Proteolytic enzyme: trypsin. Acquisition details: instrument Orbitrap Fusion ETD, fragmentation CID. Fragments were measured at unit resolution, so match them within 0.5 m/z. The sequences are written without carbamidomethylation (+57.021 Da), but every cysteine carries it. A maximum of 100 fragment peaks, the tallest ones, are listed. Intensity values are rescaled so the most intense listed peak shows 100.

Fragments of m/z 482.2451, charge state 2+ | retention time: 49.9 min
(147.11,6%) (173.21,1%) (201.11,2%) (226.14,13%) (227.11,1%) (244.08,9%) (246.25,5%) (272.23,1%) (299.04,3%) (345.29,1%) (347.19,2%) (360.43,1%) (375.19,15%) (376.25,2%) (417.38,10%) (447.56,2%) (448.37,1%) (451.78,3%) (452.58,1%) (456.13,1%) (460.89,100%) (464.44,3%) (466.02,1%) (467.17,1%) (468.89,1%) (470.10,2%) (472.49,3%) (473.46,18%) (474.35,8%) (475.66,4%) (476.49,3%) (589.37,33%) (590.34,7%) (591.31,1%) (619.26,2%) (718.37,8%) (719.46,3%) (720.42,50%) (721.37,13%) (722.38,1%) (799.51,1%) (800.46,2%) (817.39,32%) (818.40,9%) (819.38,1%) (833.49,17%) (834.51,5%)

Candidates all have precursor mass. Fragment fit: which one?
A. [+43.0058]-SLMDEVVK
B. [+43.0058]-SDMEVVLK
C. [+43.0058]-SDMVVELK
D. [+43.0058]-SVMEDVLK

[+43.0058]-SLMDEVVK, candidate A. Totals of matched b and y ions: 14 for A, 6 for B, 7 for C and 5 for D.

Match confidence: fairly confident
Peak labels:
- y1, 147.11
- b2-H2O, 226.14
- b2, 244.08
- y2, 246.25
- b3, 375.19
- b3 iso1, 376.25
- y7²⁺, 417.38
- parent-H2O²⁺, 473.46
- y5, 589.37
- y5 iso1, 590.34
- b6, 718.37
- b6 iso1, 719.46
- y6, 720.42
- y6 iso1, 721.37
- b7, 817.39
- b7 iso1, 818.40
- y7, 833.49
- y7 iso1, 834.51